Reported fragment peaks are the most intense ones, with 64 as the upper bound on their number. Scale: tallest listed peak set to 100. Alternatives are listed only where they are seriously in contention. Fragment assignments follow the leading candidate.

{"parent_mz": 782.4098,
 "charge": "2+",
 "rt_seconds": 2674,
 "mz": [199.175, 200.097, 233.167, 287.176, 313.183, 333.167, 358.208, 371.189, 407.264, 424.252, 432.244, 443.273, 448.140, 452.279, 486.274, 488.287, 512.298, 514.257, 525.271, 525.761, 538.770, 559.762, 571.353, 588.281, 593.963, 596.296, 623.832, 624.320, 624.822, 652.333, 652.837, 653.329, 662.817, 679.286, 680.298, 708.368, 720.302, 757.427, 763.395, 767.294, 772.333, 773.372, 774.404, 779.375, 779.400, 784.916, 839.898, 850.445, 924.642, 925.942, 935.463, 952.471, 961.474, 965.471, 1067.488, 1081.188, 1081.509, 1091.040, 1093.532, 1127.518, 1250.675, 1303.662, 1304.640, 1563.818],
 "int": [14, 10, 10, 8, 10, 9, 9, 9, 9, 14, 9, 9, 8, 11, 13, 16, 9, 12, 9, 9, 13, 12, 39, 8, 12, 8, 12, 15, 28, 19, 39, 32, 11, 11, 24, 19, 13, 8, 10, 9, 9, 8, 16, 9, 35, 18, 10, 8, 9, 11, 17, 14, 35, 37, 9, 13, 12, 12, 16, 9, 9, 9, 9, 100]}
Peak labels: [(488.287, "y4"), (708.368, "y6 +GY"), (779.400, "y7 +A"), (850.445, "y8 +A"), (965.471, "y9 +D"), (623.832, "y12++ +PAL"), (1303.662, "y13 +G"), (652.333, "y13++"), (486.274, "b5"), (233.167, "a2"), (1563.818, "precursor")]
Call: FLGPALDAAGYEALR, 0.99
Modifications: none | Formula: C72H110N18O21 | Precursor error: -2.7 ppm | Matched intensity: 28% | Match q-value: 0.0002 | Source protein: Two-component response regulator kdpE (kdpE, A0A0H3C8M3) | Protein positions: 20-34 | Taxon: Caulobacter vibrioides | Residues whose order the peaks leave open: F1-L2, P4-A5, G10-Y11, E12-R15
Likely also present: DFNYKDVANIAGTGVVDQDFR, 3+, precursor 782.05. Ions: y5 680.298, y6 779.375, y8 935.463, b9 1067.488, y10 1093.532

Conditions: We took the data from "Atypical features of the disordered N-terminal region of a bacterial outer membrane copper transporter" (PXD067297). The material is from Caulobacter vibrioides NA1000. Sample conditions: strain: NA1000; medium: PYE. The proteins had been digested by trypsin. For these measurements the instrument was timsTOF Pro.